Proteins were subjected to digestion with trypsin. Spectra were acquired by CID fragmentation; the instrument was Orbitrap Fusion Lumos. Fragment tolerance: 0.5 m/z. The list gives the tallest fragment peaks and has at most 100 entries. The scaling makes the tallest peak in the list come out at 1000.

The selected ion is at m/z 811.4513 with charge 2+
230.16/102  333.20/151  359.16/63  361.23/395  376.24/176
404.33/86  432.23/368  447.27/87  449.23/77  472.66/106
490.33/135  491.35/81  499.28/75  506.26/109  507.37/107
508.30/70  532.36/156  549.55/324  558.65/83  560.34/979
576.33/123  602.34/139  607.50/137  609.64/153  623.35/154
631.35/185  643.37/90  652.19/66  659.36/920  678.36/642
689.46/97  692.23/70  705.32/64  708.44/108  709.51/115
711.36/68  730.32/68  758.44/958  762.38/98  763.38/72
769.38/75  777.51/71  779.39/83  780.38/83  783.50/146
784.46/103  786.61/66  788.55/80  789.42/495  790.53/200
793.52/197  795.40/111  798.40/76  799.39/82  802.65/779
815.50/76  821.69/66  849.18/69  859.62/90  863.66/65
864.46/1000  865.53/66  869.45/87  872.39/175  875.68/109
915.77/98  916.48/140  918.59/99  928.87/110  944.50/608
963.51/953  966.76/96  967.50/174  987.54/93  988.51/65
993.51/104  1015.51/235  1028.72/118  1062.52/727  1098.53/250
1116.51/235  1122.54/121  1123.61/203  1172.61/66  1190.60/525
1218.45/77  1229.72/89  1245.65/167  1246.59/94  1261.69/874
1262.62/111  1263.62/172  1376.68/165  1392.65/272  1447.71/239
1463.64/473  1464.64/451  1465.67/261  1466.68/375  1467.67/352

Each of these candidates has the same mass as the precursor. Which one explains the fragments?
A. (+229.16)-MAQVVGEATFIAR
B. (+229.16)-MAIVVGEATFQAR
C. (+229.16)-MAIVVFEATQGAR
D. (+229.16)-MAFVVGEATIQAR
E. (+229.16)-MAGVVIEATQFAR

A, which is (+229.16)-MAQVVGEATFIAR.

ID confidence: almost certain
Interpreted peaks: [(864.46, "y(8)+"), (560.34, "b(3)+"), (758.44, "b(5)+"), (963.51, "y(9)+"), (659.36, "b(4)+"), (1261.69, "y(12)+"), (802.65, "parent-H2O++"), (1062.52, "y(10)+"), (678.36, "y(6)+"), (944.50, "b(7)+"), (1190.60, "y(11)+"), (361.23, "b(1)+"), (432.23, "b(2)+"), (1098.53, "b(9)-H2O+"), (1447.71, "b(12)+"), (1015.51, "b(8)+"), (1116.51, "b(9)+"), (631.35, "a(4)+ or y(12)++"), (1263.62, "b(10)+"), (1245.65, "b(10)-H2O+"), (1376.68, "b(11)+"), (532.36, "a(3)+"), (333.20, "a(1)+"), (916.48, "a(7)+"), (1262.62, "y(12)+ iso1"), (506.26, "y(4)+"), (987.54, "a(8)+"), (404.33, "y(7)++ or a(2)+"), (815.50, "b(6)+"), (798.40, "b(6)-NH3+"), (730.32, "a(5)+"), (1172.61, "y(11)-H2O+"), (865.53, "y(8)+ iso1"), (359.16, "y(3)+")]